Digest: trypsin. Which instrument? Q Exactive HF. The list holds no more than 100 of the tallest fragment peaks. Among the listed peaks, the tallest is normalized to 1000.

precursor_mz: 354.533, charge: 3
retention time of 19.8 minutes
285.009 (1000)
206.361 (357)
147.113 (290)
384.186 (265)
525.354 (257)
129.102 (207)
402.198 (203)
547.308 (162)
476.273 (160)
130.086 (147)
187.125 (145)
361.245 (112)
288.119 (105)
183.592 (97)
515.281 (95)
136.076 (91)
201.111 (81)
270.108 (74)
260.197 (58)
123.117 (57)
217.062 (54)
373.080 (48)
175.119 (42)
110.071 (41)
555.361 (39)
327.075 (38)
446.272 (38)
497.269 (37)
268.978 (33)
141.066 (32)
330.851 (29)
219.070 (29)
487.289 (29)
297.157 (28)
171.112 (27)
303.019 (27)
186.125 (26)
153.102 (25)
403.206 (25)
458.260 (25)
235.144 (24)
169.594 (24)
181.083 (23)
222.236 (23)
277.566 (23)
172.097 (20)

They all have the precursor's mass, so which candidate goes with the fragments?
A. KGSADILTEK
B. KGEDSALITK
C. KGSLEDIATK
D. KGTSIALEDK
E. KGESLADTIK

KGESLADTIK, candidate E.

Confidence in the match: confident, 99%
Annotation: y(1) +K (147.113) | y(2) +I (260.197) | y(3) +T (361.245) | y(4) +D (476.273) | y(5) +A (547.308) | b(2) +KG (186.125) | b(4) +ES (402.198) | b(5) +L (515.281) | y(1)-H2O (129.102) | y(1)-NH3 (130.086) | y(4)-H2O (458.260) | b(3)-H2O (297.157) | b(4)-H2O (384.186) | b(5)-H2O (497.269) | a(5) (487.289) | int. ADT-H2O (270.108) | int. ADT (288.119)